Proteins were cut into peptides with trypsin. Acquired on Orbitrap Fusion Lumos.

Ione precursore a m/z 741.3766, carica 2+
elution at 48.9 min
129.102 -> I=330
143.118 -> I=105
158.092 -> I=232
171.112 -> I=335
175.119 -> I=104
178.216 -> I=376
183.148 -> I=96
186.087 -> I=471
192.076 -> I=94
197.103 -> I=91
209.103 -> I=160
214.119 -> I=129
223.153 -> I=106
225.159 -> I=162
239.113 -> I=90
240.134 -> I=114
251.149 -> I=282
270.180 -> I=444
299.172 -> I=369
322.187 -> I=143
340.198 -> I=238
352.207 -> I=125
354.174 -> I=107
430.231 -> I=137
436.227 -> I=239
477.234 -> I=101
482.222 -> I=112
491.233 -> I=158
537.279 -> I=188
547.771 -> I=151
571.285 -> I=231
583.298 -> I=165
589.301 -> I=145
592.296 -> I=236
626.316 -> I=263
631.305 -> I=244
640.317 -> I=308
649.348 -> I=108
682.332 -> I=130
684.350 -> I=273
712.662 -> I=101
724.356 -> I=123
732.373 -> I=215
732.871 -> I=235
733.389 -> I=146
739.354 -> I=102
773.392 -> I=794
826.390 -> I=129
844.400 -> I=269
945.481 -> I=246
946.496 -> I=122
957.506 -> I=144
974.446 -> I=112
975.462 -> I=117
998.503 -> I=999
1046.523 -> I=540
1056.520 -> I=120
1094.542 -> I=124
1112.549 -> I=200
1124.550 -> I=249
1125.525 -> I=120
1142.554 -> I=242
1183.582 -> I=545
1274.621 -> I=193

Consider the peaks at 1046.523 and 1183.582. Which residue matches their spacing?
That is a gap of 137.059, so it matches histidine (H) (residue mass 137.059).

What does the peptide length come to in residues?
Peptide length = 14 residues.

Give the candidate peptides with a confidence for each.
{"NAIHTFVQSGSHLA": "confident, 99%"}

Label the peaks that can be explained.
340.198 y3, 571.285 y6, 945.481 y9, 1046.523 y10, 1183.582 y11, 592.296 y11 2+, 186.087 b2, 299.172 b3, 436.227 b4, 537.279 b5, 684.350 b6, 998.503 b9, 1142.554 b11, 640.317 b12 2+, 322.187 y3-H2O, 583.298 y11-H2O 2+, 1124.550 b11-H2O, 1125.525 b11-NH3, 631.305 b12-H2O 2+, 158.092 a2, 732.373 prec-H2O 2+, 732.871 prec-NH3 2+, 223.153 int. IH-CO, 239.113 int. HT, 251.149 int. IH

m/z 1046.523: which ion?
Ion y10 is the peak at m/z 1046.523: the last 10 residues (TFVQSGSHLA), charge 1+.

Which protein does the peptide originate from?
Catalase (CAT, P04040), residues 507 to 520.